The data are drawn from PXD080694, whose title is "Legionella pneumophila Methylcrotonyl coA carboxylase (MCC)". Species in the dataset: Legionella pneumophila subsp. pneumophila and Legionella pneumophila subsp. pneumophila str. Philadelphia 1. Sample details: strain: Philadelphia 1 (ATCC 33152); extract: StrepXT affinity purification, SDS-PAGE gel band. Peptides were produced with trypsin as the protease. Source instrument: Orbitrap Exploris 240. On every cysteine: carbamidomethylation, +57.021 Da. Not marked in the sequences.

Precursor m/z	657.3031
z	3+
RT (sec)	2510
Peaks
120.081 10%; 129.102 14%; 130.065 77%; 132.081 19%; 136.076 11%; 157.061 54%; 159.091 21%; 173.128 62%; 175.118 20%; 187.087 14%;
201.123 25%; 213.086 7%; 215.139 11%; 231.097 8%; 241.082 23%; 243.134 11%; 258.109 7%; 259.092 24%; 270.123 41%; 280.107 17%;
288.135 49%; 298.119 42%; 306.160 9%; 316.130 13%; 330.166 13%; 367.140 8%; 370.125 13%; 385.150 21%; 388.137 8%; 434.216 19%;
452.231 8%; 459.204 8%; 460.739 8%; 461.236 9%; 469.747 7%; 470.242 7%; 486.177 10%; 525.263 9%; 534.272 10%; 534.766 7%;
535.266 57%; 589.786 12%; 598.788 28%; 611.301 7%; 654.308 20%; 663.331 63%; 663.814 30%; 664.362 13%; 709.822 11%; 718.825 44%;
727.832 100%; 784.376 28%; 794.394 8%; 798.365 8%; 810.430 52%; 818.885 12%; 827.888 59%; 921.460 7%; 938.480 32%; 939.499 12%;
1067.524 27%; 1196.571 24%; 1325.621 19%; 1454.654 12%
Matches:
  EWSLEEEEQFKTQMR	0.99
Molecular formula: C85H128N22O30S | Mass error: -0.6 ppm | Protein match: Propionyl CoA carboxylase beta subunit (lpg1827, Q5ZUH1) | Position in protein: 468-482 | Taxon: Legionella pneumophila | Residues the ladder does not order: E1-W2, F10-K11
Marked peaks: 727.832 is y11^2, 173.128 is int. SL-CO, 827.888 is y13^2, 535.266 is y4, 810.430 is y6, 288.135 is a2, 718.825 is y11-H2O^2, 298.119 is b2-H2O, 938.480 is y7, 784.376 is y12^2, 598.788 is y9^2, 1067.524 is y8, 201.123 is int. SL, 259.092 is int. EE, 1196.571 is y9, 241.082 is int. EE-H2O, 159.091 is imm W, 385.150 is b3-H2O, 654.308 is y10-H2O^2, 175.118 is y1, 434.216 is y3, 1325.621 is y10, 370.125 is int. EEE-H2O, 316.130 is b2, 330.166 is int. SLE, 1454.654 is y11, 589.786 is y9-H2O^2, 818.885 is y13-H2O^2, 243.134 is int. LE, 215.139 is int. LE-CO, 120.081 is imm F, 534.272 is y8^2, 461.236 is y7-NH3^2, 306.160 is y2, 525.263 is y8-H2O^2, 231.097 is int. EE-CO, 388.137 is int. EEE, 460.739 is y7-H2O^2, 921.460 is y7-NH3, 469.747 is y7^2, 258.109 is int. EQ